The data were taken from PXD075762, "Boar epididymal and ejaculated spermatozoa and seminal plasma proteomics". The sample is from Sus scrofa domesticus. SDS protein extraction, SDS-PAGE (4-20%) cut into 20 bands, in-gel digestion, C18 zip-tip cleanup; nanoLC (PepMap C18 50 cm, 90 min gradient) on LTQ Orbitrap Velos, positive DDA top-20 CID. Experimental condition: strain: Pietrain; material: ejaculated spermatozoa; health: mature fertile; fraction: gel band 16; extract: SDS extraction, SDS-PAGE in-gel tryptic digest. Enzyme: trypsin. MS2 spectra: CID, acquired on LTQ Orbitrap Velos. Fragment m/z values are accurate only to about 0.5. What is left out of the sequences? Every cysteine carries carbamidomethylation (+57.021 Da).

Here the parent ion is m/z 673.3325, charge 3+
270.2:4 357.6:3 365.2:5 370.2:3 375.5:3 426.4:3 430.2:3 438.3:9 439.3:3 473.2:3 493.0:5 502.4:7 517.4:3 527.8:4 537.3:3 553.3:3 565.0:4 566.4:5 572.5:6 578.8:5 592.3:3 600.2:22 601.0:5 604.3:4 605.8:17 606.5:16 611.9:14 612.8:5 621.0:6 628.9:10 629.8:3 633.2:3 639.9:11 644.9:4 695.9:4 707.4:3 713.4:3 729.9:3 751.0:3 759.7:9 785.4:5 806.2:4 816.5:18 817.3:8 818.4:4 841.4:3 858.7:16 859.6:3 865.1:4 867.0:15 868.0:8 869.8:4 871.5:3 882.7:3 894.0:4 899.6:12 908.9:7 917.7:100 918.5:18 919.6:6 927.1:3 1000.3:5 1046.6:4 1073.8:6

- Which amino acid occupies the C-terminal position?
  K (lysine).

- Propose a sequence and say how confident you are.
  ALTTNCVWTIEM(+31.99)KPGHK - strong

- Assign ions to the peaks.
  y4: 438.3
y5: 566.4
y12^2+: 759.7
y13^2+: 816.5
y14^2+: 867.0
y15^2+: 917.7
y4 isotope: 439.3